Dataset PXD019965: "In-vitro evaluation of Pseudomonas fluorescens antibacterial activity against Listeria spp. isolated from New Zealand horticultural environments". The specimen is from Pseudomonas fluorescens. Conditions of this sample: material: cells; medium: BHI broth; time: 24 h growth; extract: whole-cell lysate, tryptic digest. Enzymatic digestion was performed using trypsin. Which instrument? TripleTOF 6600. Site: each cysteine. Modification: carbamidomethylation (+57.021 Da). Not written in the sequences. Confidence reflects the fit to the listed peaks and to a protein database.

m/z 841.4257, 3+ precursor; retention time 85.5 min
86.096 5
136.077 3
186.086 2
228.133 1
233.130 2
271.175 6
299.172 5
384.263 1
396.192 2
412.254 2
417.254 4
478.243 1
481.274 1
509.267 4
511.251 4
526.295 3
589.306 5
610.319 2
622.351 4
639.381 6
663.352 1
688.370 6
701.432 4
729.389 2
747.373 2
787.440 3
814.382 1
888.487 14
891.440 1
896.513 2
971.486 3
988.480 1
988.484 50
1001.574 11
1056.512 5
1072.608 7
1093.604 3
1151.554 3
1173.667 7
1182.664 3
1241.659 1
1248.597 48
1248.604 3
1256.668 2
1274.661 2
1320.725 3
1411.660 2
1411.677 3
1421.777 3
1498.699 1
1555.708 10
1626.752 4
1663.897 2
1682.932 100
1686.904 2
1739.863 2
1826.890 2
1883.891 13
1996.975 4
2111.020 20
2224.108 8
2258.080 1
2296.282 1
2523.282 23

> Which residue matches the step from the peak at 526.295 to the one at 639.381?
Here the gap is 113.086, a match for leucine or isoleucine (L/I) with its residue mass of 113.084.

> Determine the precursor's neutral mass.
The value is 2521.255 Da, the product of (m/z − 1.00728) and 3.

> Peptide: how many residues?
Its length is 26 residues.

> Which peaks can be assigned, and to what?
y5 at 511.25; y6 +V at 610.32; y7 +H at 747.37; y9 +GS at 891.44; y10 +P at 988.48; y11 +Y at 1151.55; y12 +P at 1248.60; y13 +Y at 1411.66; y14 +S at 1498.70; y15 +G at 1555.71; y16 +A at 1626.75; y17 +I at 1739.86; y18 +S at 1826.89; y19 +G at 1883.89; y20 +L at 1996.98; y21 +N at 2111.02; y22 +I at 2224.11; b3 +GAG at 186.09; b4 +I at 299.17; b5 +I at 412.25; b6 +N at 526.30; b7 +L at 639.38; b10 +GSI at 896.51; b14 at 1274.66; b6-NH3 at 509.27; b7-NH3 at 622.35; b13-H2O at 1093.60; b14-H2O at 1256.67; a4 at 271.18; a5 at 384.26; internal-PGSHV at 478.24; L/I immonium at 86.10; Y immonium at 136.08

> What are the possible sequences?
GAGIINLGSIAGSYPYPGSHVYGGSK
Match confidence: very strong, 99%
Further peaks fit a co-eluting peptide: IFTFTALTVVGDGKGR/2 at m/z 841.47, with y4 at 417.25; y6 at 589.31; y7 at 688.37; y8 at 787.44; y9 at 888.49; y10 at 1001.57; y11 at 1072.61; y13 at 1320.73; y14 at 1421.78